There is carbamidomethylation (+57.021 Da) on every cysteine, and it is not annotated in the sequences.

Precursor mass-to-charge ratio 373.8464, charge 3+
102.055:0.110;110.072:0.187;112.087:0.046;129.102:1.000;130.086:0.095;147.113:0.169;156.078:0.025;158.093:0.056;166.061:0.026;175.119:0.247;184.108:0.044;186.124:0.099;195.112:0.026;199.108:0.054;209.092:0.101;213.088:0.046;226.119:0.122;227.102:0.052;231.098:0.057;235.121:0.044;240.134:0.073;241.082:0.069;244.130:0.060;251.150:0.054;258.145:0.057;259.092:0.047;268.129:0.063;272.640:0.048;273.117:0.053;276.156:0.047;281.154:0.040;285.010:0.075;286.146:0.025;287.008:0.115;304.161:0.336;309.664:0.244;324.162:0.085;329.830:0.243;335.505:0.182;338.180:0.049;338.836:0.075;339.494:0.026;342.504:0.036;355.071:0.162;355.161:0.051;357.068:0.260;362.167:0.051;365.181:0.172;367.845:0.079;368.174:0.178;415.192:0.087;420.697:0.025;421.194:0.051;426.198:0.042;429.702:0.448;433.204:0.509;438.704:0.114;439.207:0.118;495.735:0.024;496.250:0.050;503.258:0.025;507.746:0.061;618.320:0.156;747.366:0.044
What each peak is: immonium E 102.055; immonium R-NH3 112.087; y_1-NH3+ 158.093; y_1+ 175.119; int(GK) 186.124; b_2-H2O+ 226.119; b_2-NH3+ 227.102; int(EE-CO) 231.098; int(KE-H2O) 240.134; int(EE-H2O) 241.082; b_2+ 244.130; int(KE) 258.145; int(EE) 259.092; y_4-NH3++ 272.640; y_4++ 281.154; y_2+ 304.161; y_5++ 309.664; y_8+++ 335.505; b_3-H2O+ 355.161; y_6-H2O++ 365.181; prec-H2O+++ 367.845; prec-NH3+++ 368.174; y_3-H2O+ 415.192; y_7-H2O++ 429.702; y_3+ 433.204; y_7++ 438.704; y_7++ 13C 439.207; y_5+ 618.320; y_6+ 747.366
Top hit: DKEEGKEER (almost certain, 99%)
Modifications: none
Chemical formula: C44H74N14O20
Precursor mass error: -2.7 ppm
Bonds covered: 8 of 8

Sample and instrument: The material is from Homo sapiens. Proteins were subjected to digestion with trypsin. Fragmentation by HCD.